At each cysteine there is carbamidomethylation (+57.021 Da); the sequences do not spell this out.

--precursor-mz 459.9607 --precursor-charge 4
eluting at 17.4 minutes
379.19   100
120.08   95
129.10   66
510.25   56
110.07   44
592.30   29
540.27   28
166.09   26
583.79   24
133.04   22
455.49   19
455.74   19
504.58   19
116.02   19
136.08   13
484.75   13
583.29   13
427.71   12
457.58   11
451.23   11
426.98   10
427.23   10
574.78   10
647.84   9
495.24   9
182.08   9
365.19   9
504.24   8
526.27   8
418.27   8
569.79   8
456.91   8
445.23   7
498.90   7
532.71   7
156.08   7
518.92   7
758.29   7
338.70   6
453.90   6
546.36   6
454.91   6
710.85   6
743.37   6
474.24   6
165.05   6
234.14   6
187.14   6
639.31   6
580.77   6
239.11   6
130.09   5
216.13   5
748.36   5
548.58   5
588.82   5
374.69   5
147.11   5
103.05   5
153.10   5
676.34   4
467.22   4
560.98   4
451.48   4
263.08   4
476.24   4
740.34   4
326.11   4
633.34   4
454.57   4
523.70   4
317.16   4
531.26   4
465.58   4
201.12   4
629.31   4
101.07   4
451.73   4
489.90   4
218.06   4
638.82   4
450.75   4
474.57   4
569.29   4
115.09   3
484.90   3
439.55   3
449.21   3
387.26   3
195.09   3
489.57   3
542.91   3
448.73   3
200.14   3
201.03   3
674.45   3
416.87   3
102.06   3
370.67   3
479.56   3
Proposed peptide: RDRSQNPPQSKGCCF, probability 99%
Modifications: only the fixed ones
Elemental formula: C73H117N27O25S2
Monoisotopic mass: 1835.8155 Da
Explained intensity: 38%
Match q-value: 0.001
Measured neutral mass: 1835.814 Da
Marked peaks:
- Q immonium, 101.07
- F immonium, 120.08
- C(cam) immonium, 133.04
- y1, 166.09
- y2, 326.11
- b6-NH3^2+, 370.67
- b6^2+, 379.19
- b7^2+, 427.71
- b12^3+, 451.23
- b8^2+, 476.24
- b13^3+, 504.58
- b9-H2O^2+, 531.26
- b9^2+, 540.27
- b10-H2O^2+, 574.78
- b10^2+, 583.79
- b11-H2O^2+, 638.82
- b11-NH3^2+, 639.31
- b11^2+, 647.84
- b12^2+, 676.34
- b6-NH3, 740.34
- y6, 758.29

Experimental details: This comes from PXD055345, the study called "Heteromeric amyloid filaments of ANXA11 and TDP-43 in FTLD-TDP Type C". Source organism: Homo sapiens. Protease for the digest: chymotrypsin. Instrument and fragmentation method: Q Exactive Plus, HCD.